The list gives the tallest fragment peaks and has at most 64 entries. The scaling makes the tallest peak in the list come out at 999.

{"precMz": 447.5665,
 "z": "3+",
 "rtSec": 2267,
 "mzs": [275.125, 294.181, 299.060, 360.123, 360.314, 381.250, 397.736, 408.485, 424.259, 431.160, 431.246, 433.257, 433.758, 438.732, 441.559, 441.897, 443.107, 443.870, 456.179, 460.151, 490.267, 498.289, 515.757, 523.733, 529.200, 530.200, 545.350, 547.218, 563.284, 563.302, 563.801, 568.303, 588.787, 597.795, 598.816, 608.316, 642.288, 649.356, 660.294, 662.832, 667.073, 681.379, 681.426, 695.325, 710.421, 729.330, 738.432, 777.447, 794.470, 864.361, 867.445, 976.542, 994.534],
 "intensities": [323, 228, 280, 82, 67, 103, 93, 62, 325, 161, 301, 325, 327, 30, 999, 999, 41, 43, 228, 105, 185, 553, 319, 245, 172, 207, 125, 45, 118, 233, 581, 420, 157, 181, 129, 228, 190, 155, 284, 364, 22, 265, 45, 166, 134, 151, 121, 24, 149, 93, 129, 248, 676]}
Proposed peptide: QSMEALIHHFK (prob. 0.99)
Modified residues: none
Molecular formula: C60H93N17O16S
Calculated mass: 1339.6707 Da
Backbone bonds with an ion: 9 of 10
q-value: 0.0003
Protein: NADH dehydrogenase subunit 7 (CHLRE_09g405850v5, Q6V9A8)
Location: 377-387
Organism: Chlamydomonas reinhardtii
Neutral mass: 1339.678 Da
Residues whose order the peaks leave open: Q1-S2
Marked peaks: internal-HH = 275.13, y2 = 294.18, y6^2+ = 397.74, y3 = 431.25, y7^2+ = 433.26, y7^2+ isotope = 433.76, precursor-18^3+ = 441.56, precursor-17^3+ = 441.90, b5-18 = 529.20, b5-17 = 530.20, b5 = 547.22, y9^2+ = 563.30, y4 = 568.30, b10-18^2+ = 588.79, b10^2+ = 597.80, b6-18 = 642.29, b6 = 660.29, y5 = 681.38, y6-17 = 777.45, y6 = 794.47, y8-18 = 976.54, y8 = 994.53

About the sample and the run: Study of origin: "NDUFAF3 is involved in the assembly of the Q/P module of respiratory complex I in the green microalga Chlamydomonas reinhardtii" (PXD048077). The sample was sourced from Chlamydomonas reinhardtii. The sample: material: purified mitochondria; extract: immunoprecipitation eluate. Proteolysis was carried out with trypsin. Instrument = Q Exactive.